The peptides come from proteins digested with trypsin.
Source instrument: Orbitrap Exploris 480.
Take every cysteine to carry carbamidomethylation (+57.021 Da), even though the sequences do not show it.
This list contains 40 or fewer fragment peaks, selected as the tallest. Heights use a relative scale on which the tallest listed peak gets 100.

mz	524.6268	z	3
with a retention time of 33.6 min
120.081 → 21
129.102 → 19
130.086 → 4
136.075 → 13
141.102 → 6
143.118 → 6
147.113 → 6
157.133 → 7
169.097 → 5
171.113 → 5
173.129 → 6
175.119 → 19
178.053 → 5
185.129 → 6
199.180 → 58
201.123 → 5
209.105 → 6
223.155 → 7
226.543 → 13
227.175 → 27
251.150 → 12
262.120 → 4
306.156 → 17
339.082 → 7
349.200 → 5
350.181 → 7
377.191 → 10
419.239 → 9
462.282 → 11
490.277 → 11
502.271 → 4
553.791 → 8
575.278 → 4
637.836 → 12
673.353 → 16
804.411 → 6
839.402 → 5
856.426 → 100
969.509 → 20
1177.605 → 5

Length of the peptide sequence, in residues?
It has 14 residues.

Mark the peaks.
int. AP-CO	141.102
int. LA-CO	157.133
int. AP	169.097
y1	175.119
int. LA	185.129
a2	199.180
int. AH	209.105
int. HL-CO	223.155
b2	227.175
int. HL	251.150
int. PAH	306.156
int. APAH	377.191
int. PAHL	419.239
b9-H2O^2	462.282
y4	502.271
y9^2	553.791
y11^2	637.836
y12^2	673.353
y7-NH3	839.402
y7	856.426
y8	969.509
y10	1177.605

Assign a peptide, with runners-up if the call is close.
LLAPAHLPQEQAQR
Match confidence: 0.99

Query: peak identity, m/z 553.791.
Identity of m/z 553.791: y9^2 - the last 9 residues (HLPQEQAQR), charge 2+.